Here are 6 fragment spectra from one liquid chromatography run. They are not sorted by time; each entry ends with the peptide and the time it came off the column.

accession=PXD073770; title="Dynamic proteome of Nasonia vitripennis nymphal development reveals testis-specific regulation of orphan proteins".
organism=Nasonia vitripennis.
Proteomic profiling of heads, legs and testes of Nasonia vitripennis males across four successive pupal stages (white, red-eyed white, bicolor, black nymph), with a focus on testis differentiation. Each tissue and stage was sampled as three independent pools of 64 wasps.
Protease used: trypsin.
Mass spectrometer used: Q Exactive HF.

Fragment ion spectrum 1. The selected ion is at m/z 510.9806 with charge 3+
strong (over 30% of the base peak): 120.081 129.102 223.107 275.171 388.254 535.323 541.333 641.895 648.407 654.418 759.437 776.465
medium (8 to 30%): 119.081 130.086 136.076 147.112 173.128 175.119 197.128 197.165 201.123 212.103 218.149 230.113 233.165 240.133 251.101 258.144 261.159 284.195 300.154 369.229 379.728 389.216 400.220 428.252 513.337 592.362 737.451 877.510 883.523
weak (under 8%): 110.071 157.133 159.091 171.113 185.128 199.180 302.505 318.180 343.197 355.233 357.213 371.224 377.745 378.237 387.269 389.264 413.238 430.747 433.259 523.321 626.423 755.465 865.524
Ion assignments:
y1 +K	147.112
y2 +A	218.149
y3 +G	275.171
y4 +L	388.254
y5 +F	535.323
y6 +I	648.407
y7 +Q	776.465
y8 +T	877.510
b2 +KE	258.144
b3 +V	357.213
b4 +A	428.252
b5 +L	541.333
b6 +L	654.418
b7 +T	755.465
b7 2+	378.237
b8 +Q	883.523
y1-H2O	129.102
y1-NH3	130.086
y2-NH3	201.123
y4-NH3	371.224
y7-NH3	759.437
y8-NH3 2+	430.747
b2-H2O	240.133
b5-H2O	523.321
b7-H2O	737.451
b7-H2O 2+	369.229
b8-H2O 2+	433.259
a5	513.337
a6	626.423
int. AL-CO	157.133
int. VA	171.113
int. AL	185.128
int. TQ-H2O	212.103
int. TQ	230.113
int. IF-CO	233.165
int. IF	261.159
int. VAL	284.195
int. EVA	300.154
int. FLG	318.180
int. LTQ	343.197
int. QIF	389.216
int. EVAL	413.238
F immonium	120.081
Top hit: KEVALLTQIFLGAK 0.99
Retention time: 80.4 min

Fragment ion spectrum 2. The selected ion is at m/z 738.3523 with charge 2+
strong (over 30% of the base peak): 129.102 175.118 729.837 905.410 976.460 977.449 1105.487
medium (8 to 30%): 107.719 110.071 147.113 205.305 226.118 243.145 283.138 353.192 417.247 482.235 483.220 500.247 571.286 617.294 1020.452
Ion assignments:
y1 +R	175.118
y3 +LE	417.247
y7	905.410
y8 +A	976.460
y9 +E	1105.487
y10 2+ +K	617.294
b5	500.247
b6 +A	571.286
b4-H2O	353.192
b5-H2O	482.235
b5-NH3	483.220
parent-NH3 2+	729.837
int. NK	243.145
Top hit: AGNKEATEEELER 0.99
Retention time: 17.4 min

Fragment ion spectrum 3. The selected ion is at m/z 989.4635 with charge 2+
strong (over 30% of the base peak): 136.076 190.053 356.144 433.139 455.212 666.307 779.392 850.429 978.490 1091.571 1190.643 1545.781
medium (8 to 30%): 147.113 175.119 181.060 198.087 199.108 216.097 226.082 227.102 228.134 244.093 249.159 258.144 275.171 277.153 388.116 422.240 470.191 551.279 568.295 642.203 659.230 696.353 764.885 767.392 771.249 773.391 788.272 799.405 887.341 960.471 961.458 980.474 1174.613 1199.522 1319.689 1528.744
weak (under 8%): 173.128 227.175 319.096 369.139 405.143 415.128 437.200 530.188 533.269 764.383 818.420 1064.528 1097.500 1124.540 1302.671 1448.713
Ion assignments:
y1 +K	147.113
y2 +Q	275.171
y3 +F	422.240
y4 +E	551.279
y5 +D	666.307
y6 +L	779.392
y7 +A	850.429
y8 +Q	978.490
y9 +L	1091.571
y10 +V	1190.643
y11 +E	1319.689
y12 +E	1448.713
y13 +P	1545.781
y13 2+	773.391
b1 +(ac)-M(ox)	190.053
b2 +E	319.096
b3 +N	433.139
b4 +P	530.188
b5 +E	659.230
b6 +E	788.272
b7 +V	887.341
b10 +LQA	1199.522
y2-NH3	258.144
y4-H2O	533.269
y8-H2O	960.471
y8-NH3	961.458
y11-NH3	1302.671
y13-NH3	1528.744
y13-H2O 2+	764.383
y13-NH3 2+	764.885
b3-CH4SO	369.139
b3-H2O	415.128
b5-NH3	642.203
b6-NH3	771.249
a3	405.143
int. PE-CO	199.108
int. EN-CO	216.097
int. EN-H2O	226.082
int. PE	227.102
int. EN	244.093
int. PEE	356.144
int. PEEV	455.212
int. ENPE	470.191
int. PEEVL	568.295
int. PEEVLQ	696.353
Top hit: (ac)-M(ox)ENPEEVLQALDEFQK 0.99
Retention time: 89.7 min

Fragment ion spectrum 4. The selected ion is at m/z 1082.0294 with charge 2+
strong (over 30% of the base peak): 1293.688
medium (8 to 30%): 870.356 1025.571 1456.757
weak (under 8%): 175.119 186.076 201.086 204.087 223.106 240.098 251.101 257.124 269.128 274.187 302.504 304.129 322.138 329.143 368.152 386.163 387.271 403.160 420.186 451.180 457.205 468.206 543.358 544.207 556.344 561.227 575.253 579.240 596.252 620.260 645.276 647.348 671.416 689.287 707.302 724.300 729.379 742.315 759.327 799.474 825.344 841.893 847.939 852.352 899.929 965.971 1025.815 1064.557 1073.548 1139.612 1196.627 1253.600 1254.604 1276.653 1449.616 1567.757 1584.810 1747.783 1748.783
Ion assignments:
y1 +R	175.119
y2 +V	274.187
y3 +L	387.271
y5 +GV	543.358
y6 +Q	671.416
y7 +Q	799.474
y9 +PE	1025.571
y10 +N	1139.612
y11 +G	1196.627
y12 +P	1293.688
y12 2+	647.348
y13 +Y	1456.757
y14 +Q	1584.810
b2 +SY	251.101
b3 +A	322.138
b4 +E	451.180
b5 +Q	579.240
b6 +Q	707.302
b7 +Y	870.356
y12-NH3	1276.653
y15-H2O 2+	847.939
b3-H2O	304.129
b5-H2O	561.227
b6-H2O	689.287
b7-H2O	852.352
a2	223.106
int. AE	201.086
int. QQ	257.124
int. AEQ	329.143
int. EQQ-H2O	368.152
int. EQQ	386.163
int. QQY	420.186
int. AEQQ	457.205
Top hit: SYAEQQYPGNPEQQGVLVR 0.99
Retention time: 51.7 min

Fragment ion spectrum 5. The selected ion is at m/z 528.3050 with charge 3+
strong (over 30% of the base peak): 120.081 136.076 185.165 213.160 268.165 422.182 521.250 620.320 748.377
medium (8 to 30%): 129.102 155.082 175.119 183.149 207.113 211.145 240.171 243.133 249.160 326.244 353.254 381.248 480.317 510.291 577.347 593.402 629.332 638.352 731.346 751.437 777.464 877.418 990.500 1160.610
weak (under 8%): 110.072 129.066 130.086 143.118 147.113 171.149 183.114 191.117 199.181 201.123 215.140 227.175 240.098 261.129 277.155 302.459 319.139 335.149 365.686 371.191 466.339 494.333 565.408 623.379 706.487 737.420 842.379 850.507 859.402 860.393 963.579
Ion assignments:
y1 +R	175.119
y2 +C(cam)	335.149
y3 +S	422.182
y4 +V	521.250
y4 2+	261.129
y5 +V	620.320
y6 +Q	748.377
y7 +E	877.418
y8 +L	990.500
y10 +GI	1160.610
y11 2+ +P	629.332
b2 +LV	213.160
b3 +L	326.244
b5 +PG	480.317
b6 +I	593.402
b7 +L	706.487
b9 +EQ	963.579
y6-NH3	731.346
y6-H2O 2+	365.686
y7-H2O	859.402
y7-NH3	860.393
a2	185.165
a6	565.408
int. PG	155.082
int. LP-CO	183.149
int. IL-CO	199.181
int. LP	211.145
int. LE-CO	215.140
int. IL	227.175
int. LE	243.133
int. LPG	268.165
int. LEQ	371.191
int. LPGI	381.248
int. PGILE	510.291
int. PGILEQ	638.352
Top hit: LVLPGILEQVVSC(cam)R 0.99
Retention time: 85.4 min

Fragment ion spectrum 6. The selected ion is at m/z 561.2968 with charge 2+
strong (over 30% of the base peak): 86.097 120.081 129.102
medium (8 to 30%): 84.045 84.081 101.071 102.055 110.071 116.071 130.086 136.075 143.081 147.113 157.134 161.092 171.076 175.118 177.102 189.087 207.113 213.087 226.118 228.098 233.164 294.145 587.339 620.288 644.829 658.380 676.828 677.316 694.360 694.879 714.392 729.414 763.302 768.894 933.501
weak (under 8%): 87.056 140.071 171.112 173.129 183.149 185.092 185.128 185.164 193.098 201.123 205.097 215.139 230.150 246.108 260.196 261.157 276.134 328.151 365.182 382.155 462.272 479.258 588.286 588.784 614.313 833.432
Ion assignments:
y1 +K	147.113
y2 +I	260.196
y5 +PTE	587.339
y6 +A	658.380
y7 +A	729.414
y9 +GF	933.501
b2 +ST	189.087
b3 +G	246.108
y1-H2O	129.102
y1-NH3	130.086
b2-H2O	171.076
b3-H2O	228.098
a2	161.092
int. AA	143.081
int. GF-CO	177.102
int. GF	205.097
int. GFA	276.134
int. PTE	328.151
E-H2O immonium	84.045
K-NH3 immonium	84.081
L/I immonium	86.097
E immonium	102.055
F immonium	120.081
Top hit: STGFAAPTEIK 0.99
Retention time: 42.5 min